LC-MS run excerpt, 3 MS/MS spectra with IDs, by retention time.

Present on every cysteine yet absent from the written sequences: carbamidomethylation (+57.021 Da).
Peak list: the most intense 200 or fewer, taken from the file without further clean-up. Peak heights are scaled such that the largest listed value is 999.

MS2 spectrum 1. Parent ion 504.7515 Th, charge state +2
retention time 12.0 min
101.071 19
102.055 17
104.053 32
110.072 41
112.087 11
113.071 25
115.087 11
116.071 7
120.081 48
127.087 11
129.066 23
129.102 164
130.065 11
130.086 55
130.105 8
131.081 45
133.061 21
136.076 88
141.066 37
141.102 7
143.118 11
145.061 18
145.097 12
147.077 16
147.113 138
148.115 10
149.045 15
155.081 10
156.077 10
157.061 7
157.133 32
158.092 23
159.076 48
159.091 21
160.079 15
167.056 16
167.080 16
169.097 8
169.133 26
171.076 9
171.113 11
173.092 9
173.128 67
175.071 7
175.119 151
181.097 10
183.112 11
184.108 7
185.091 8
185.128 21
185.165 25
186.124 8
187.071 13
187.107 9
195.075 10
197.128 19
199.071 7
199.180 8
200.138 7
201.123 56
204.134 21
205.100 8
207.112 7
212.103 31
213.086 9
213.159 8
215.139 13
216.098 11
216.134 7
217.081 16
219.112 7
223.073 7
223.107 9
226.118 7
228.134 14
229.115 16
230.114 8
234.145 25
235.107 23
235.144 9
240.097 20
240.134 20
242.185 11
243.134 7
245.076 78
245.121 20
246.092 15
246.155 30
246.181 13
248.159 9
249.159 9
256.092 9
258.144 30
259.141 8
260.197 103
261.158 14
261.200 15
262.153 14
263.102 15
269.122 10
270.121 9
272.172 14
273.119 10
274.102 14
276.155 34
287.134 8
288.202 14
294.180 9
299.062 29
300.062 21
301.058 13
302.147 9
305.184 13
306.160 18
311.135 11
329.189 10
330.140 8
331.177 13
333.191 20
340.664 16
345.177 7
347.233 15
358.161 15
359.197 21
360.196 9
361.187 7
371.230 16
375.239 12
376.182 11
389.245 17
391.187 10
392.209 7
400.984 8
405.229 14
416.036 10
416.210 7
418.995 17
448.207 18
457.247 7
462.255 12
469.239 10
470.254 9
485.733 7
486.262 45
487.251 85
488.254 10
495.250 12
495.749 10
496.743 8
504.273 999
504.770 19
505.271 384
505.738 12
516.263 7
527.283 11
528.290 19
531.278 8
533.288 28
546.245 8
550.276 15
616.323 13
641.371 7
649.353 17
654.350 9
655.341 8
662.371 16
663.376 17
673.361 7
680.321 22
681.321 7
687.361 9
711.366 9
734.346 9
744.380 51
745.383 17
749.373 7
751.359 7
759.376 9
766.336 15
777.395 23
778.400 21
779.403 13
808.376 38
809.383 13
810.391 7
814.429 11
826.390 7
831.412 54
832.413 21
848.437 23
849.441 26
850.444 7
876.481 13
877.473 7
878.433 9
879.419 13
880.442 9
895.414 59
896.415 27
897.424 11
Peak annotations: 175.119 = y1 +R; 306.160 = y2 +M; 405.229 = y3 +V; 533.288 = y4 +Q; 680.321 = y5 +M[+15.9949]; 340.664 = y5^2+; 751.359 = y6 +A; 376.182 = y6^2+; 808.376 = y7 +G; 895.414 = y8 +S; 448.207 = y8^2+; 201.123 = b2 +IS; 258.144 = b3 +G; 158.092 = y1-17; 516.263 = y4-17; 616.323 = y5-64; 687.361 = y6-64; 744.380 = y7-64; 831.412 = y8-64; 416.210 = y8-64^2+; 183.112 = b2-18; 240.134 = b3-18; 173.128 = a2; 216.098 = SGA internal; 101.071 = imm(Q); 104.053 = imm(M); 112.087 = imm(R-17); 681.321 = y5 13C; 745.383 = y7-64 13C; 809.383 = y7 13C; 810.391 = y7 13C2; 832.413 = y8-64 13C; 896.415 = y8 13C; 897.424 = y8 13C2
Suggested sequence: ISGAM[+15.9949]QVMR - firm
Mods: oxidation on M5
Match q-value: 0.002
Measured neutral mass: 1007.488 Da

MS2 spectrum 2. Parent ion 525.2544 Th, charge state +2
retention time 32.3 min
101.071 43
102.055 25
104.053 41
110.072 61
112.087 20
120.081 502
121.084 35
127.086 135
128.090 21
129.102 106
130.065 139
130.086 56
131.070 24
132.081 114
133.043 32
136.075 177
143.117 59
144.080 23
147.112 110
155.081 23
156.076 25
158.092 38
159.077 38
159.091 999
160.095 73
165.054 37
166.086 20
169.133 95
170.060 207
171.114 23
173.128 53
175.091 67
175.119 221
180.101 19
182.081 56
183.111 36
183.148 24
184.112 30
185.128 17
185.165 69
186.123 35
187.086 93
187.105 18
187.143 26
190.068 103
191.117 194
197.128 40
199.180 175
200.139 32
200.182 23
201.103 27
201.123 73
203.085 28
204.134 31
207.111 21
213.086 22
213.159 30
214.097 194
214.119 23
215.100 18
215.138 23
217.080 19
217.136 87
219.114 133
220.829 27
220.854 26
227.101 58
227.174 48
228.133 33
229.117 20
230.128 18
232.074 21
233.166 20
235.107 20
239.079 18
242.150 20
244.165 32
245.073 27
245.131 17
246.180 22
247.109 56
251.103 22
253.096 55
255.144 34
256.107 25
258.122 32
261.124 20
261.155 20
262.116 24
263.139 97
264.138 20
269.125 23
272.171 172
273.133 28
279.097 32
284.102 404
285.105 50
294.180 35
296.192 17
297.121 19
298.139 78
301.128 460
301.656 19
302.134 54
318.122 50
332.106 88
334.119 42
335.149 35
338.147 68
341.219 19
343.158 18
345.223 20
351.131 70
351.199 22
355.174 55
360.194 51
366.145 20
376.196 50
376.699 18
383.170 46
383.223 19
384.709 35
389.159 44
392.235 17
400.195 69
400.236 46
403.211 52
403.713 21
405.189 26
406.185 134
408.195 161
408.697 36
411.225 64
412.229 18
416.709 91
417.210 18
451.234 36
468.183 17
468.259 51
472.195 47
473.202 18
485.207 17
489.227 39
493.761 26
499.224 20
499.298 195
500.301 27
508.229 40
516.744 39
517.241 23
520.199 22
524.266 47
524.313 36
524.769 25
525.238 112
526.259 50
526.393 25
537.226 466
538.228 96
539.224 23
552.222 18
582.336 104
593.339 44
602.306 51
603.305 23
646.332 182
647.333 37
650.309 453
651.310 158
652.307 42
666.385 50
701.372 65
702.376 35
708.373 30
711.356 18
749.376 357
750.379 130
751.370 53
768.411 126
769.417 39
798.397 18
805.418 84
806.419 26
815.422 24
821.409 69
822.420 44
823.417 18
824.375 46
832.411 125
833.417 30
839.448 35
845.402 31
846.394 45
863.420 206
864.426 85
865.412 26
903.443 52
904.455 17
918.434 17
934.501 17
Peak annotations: 175.119 = y1 +R; 335.149 = y2 +C; 406.185 = y3 +A; 537.226 = y4 +M; 650.309 = y5 +I; 749.376 = y6 +V; 863.420 = y7 +N; 301.128 = b2 +WN; 400.195 = b3 +V; 158.092 = y1-17; 318.122 = y2-17; 389.159 = y3-17; 520.199 = y4-17; 846.394 = y7-17; 284.102 = b2-17; 383.170 = b3-17; 273.133 = a2; 516.744 = prec-17^2+; 104.053 = imm(M); 112.087 = imm(R-17); 133.043 = imm(C(cam)); 159.091 = imm(W); 160.095 = imm(W) 13C; 285.105 = b2-17 13C; 302.134 = b2 13C; 538.228 = y4 13C; 651.310 = y5 13C; 750.379 = y6 13C; 864.426 = y7 13C
Suggested sequence: WNVIMACR - firm
Mods: only the fixed ones
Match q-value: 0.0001
Measured neutral mass: 1048.494 Da
Probably co-isolated: FAWM[+15.9949]VQPR/2 at m/z 525.76, with 219.114 = b2; 272.171 = y2; 405.189 = b3; 499.298 = y4; 552.222 = b4; 646.332 = y5; 832.411 = y6; 903.443 = y7

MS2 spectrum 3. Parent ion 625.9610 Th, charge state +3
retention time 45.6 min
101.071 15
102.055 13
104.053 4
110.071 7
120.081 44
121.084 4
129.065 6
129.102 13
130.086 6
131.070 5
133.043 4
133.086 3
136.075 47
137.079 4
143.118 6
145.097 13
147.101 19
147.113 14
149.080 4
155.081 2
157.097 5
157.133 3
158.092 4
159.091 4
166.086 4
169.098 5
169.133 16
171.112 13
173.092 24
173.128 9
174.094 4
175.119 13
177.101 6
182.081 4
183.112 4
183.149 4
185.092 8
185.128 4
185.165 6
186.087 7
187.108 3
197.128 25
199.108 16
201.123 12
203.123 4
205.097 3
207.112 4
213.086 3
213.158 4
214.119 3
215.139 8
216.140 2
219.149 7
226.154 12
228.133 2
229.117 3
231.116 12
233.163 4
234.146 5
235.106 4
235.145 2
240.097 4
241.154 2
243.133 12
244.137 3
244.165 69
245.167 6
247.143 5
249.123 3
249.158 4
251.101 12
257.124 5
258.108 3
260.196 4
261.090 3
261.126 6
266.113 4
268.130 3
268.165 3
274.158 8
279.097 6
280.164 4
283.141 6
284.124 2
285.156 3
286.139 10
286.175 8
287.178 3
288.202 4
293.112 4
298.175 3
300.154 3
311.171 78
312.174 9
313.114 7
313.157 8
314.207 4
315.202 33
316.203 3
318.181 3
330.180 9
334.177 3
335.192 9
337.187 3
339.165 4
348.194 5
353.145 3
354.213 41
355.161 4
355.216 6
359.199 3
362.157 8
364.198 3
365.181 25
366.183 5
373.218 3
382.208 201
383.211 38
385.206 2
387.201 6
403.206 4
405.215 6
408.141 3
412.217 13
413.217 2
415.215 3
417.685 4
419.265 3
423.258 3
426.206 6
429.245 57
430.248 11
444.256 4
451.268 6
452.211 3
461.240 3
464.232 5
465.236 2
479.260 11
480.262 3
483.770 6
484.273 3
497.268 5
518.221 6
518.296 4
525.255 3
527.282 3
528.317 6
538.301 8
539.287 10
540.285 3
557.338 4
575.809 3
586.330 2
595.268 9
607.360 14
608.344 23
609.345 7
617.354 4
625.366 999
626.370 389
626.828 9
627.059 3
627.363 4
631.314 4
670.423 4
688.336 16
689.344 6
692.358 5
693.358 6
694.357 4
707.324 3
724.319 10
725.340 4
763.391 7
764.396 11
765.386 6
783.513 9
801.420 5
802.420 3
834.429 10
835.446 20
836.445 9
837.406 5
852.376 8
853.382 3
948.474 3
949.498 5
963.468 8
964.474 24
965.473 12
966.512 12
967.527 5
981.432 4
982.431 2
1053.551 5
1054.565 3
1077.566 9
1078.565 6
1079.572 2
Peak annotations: 147.113 = y1 +K; 234.146 = y2 +S; 335.192 = y3 +T; 464.232 = y4 +E; 724.319 = y6 +EM; 852.376 = y7 +Q; 201.123 = b2 +LS; 348.194 = b3 +F; 518.296 = b5 +VA; 129.102 = y1-18; 130.086 = y1-17; 417.685 = y7-18^2+; 183.112 = b2-18; 330.180 = b3-18; 429.245 = b4-18; 173.128 = a2; 101.071 = imm(Q); 102.055 = imm(E); 104.053 = imm(M); 120.081 = imm(F); 136.075 = imm(Y); 121.084 = imm(F) 13C; 137.079 = imm(Y) 13C; 430.248 = b4-18 13C; 465.236 = y4 13C; 853.382 = y7 13C
Suggested sequence: LSFVAVDYEQEMETSK - firm
Mods: none
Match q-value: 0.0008
Measured neutral mass: 1874.861 Da
Probably co-isolated: TAIEAACMLLR/2 at m/z 624.83, with 173.092 = b2; 175.119 = y1; 286.175 = b3; 288.202 = y2; 692.358 = y5; 763.391 = y6; 834.429 = y7; 963.468 = y8

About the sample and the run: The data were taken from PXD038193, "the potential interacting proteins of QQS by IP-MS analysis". Origin (species): Arabidopsis thaliana. Recorded for this sample: material: anthers; time: flower stage 12-15; genotype: QQS overexpression (35S:QQS-GFP); extract: anti-GFP immunoprecipitation. Proteins were proteolysed with trypsin. These are HCD spectra acquired on LTQ.